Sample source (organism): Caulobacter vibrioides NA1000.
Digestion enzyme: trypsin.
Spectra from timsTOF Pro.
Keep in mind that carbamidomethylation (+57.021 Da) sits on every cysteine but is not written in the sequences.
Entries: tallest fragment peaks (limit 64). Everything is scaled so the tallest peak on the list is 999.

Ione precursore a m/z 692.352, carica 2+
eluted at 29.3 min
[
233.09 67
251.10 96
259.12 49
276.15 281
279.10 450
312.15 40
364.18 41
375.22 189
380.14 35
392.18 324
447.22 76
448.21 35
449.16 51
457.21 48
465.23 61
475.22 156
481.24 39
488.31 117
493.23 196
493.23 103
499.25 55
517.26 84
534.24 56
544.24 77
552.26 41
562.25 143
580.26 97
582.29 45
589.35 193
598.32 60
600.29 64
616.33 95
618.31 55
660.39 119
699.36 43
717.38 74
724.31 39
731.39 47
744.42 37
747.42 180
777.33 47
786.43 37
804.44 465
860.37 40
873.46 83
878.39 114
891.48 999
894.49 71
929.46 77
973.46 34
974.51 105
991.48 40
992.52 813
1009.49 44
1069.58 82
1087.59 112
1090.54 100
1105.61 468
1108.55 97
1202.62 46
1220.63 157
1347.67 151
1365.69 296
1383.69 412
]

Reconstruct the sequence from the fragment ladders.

For the precursor at m/z 692.352 in charge state 2+, the neutral mass is 1382.689 Da.

Starting from water plus a proton (19.018), the y series reads from the C-terminus:
y2 276.15: +257.13 = possibly A + W, or E + K, or R + T (order not shown)
y3 375.22: +99.07 = V
y4 488.31: +113.09 = L/I
y5 589.35: +101.04 = T
y6 660.39: +71.04 = A
y7 747.42: +87.03 = S
y8 804.44: +57.02 = G
y9 891.48: +87.04 = S
y10 992.52: +101.04 = T
y11 1105.61: +113.09 = L/I
y12 1220.63: +115.02 = D
Difference between MH+ and the last y ion: 163.07 = Y

Stepping through the b ions from the N-terminus, beginning from a proton (1.007):
b2 279.10: +278.09 = possibly D + Y, or F + M, or M + M(+15.99) (order not shown)
b3 392.18: +113.08 = L/I
b4 493.23: +101.05 = T
b5 580.26: +87.03 = S
b7 724.31: +144.05 = possibly G + S (order not shown)
b 1009.49: +285.18 = residues not identified by this step
b 1108.55: +99.06 = V
From the last b ion to the whole peptide (MH+, less water): 257.14 = possibly A + W, or E + K, or R + T (order not shown)

That gives YDLTSGSATLV[257.13]; these steps do not settle the rest. I and L are not distinguished.

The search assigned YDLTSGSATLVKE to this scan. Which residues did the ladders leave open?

KE weighs 257.138, for the gap of 257.13.
Whole peptide: calculated 1382.693 Da, measured 1382.689.

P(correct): 0.99
What each peak is: 276.15 y2 | 375.22 y3 | 488.31 y4 | 589.35 y5 | 660.39 y6 | 747.42 y7 | 804.44 y8 | 891.48 y9 | 992.52 y10 | 1105.61 y11 | 1220.63 y12 | 279.10 b2 | 392.18 b3 | 493.23 b4 | 580.26 b5 | 724.31 b7 | 1009.49 b10 | 1108.55 b11 | 786.43 y8-18 | 873.46 y9-18 | 974.51 y10-18 | 1087.59 y11-18 | 1202.62 y12-18 | 475.22 b4-18 | 562.25 b5-18 | 777.33 b8-18 | 878.39 b9-18 | 991.48 b10-18 | 1090.54 b11-18 | 251.10 a2 | 364.18 a3 | 465.23 a4 | 552.26 a5 | 1383.69 p